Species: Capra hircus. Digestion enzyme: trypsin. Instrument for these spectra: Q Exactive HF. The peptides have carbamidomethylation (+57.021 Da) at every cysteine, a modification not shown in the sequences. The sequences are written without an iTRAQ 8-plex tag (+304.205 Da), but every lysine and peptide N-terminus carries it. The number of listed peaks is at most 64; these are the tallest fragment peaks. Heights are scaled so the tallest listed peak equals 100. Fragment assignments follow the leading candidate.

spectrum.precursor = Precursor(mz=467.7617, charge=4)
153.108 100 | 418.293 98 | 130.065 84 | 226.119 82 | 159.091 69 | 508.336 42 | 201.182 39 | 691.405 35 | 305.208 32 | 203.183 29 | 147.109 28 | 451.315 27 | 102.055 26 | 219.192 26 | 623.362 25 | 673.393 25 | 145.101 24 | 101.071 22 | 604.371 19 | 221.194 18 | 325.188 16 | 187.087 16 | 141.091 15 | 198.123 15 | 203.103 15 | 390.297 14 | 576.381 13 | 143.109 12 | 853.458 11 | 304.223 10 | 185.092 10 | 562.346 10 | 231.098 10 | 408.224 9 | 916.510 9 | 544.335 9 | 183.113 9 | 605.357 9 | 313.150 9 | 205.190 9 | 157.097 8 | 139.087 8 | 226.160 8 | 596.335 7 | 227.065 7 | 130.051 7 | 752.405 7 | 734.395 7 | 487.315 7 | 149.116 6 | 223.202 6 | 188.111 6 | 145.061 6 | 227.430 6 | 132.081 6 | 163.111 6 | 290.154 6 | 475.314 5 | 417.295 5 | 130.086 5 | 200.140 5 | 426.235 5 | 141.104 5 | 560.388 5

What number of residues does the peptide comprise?
Peptide length = 11 residues.

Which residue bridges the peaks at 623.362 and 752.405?
The separation is 129.043, consistent with glutamate (E) at residue mass 129.043.

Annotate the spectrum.
immonium Q = 101.071, immonium E = 102.055, immonium W = 159.091, y1++ = 226.160, tag ion = 305.208, internal SPQ = 313.150, a1 = 390.297, b1 = 418.293, y1 = 451.315, y2 = 508.336, a2 = 576.381, b2 = 604.371, y3-H2O = 605.357, y3 = 623.362, b3-H2O = 673.393, b3 = 691.405, y4-H2O = 734.395, y4 = 752.405, y5 = 853.458, b5 = 916.510

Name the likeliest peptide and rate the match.
LWSPQVTEDGK
Chance of being right: 99%

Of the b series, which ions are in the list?
b1, b2, b3 and b5.

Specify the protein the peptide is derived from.
PDZ and LIM domain protein 3 (PDLIM3, A0A8C2SDG7), residues 87 to 97.